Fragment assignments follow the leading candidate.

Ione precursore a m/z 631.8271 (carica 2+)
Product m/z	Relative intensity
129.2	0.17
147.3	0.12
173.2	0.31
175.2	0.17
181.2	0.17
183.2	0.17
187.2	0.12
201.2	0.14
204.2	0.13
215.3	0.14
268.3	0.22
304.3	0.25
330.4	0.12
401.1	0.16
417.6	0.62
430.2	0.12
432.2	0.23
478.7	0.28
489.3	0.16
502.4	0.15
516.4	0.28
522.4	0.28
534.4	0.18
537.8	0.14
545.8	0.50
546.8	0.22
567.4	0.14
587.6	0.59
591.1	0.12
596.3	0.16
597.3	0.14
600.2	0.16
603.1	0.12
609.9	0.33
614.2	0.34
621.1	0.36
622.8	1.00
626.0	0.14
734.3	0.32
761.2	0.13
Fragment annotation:
y1 +R 175.2
y2 +E 304.3
y3 +L 417.6
y4 +V 516.4
y5 +A 587.6
y6 +M[Oxidation] 734.3
y9²⁺ +LDQ 545.8
b2 +AT 173.2
b4 +LD 401.1
b3-H2O 268.3
precursor-H2O²⁺ 622.8
Suggested sequence: ATLDQM[Oxidation]AVLER
Est. probability: 99%
Modifications: oxidation on M6
Elemental formula: C52H91N15O19S
Calculated mass: 1261.6336 Da
Precursor mass error: +4.8 ppm
Bonds covered: 8 of 10
Source protein: Rootletin (Crocc, Q8CJ40)
Residues: 1590-1600
Measured neutral mass: 1261.640 Da
Residues whose order the peaks leave open: A1-T2, L3-D4

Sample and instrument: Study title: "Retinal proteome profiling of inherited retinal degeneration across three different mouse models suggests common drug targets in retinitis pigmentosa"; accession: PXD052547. Sample: Mus musculus. The sample: material: retina; genotype: RhoP23H/WT heterozygous; health: retinitis pigmentosa model (autosomal dominant). The sample was digested using trypsin. Instrument used: Orbitrap Fusion Lumos. Fragmentation used: HCD. The fragment scans are low resolution (about ±0.5 m/z).